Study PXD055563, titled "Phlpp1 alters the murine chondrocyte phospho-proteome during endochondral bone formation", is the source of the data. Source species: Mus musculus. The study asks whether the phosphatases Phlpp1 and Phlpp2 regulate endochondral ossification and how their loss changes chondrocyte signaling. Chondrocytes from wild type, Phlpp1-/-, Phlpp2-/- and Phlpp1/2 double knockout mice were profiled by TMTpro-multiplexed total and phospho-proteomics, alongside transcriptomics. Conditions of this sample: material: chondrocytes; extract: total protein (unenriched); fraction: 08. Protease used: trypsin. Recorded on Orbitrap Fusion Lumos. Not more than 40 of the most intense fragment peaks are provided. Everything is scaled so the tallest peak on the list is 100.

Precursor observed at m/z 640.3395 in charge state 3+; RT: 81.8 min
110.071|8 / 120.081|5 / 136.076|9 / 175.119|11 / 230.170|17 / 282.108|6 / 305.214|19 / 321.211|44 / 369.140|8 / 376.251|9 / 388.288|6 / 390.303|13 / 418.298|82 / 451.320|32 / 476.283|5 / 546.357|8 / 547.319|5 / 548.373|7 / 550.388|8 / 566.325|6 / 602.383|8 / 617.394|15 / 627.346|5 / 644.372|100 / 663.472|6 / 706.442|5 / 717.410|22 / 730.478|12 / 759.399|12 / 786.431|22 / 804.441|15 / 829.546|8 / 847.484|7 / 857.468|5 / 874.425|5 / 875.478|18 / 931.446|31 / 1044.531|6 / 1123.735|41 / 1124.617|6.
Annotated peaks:
y1 175.12
y4 476.28
y5 547.32
y6 644.37
y7 759.40
y8 874.43
y9 931.45
y10 1044.53
b1 418.30
b3 602.38
b4 717.41
b5 804.44
b6 875.48
y6-NH3 627.35
b5-H2O 786.43
b6-H2O 857.47
a1 390.30
a6 847.48
cleaved tag 305.21
Best candidate: [+304.2071]-LPSDSALGDDPASLTR - 99%
Modified residues: a TMTpro tag on the N-terminus; Molecular formula: C75[13C]7H136N20[15N]2O30; Precursor mass error: -0.1 ppm; Backbone bonds with an ion: 12 of 15; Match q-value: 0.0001; Source protein: Alpha-1,3-mannosyl-glycoprotein 2-beta-N-acetylglucosaminyltransferase (Mgat1, P27808); Location: 37-52; Taxon: Mus musculus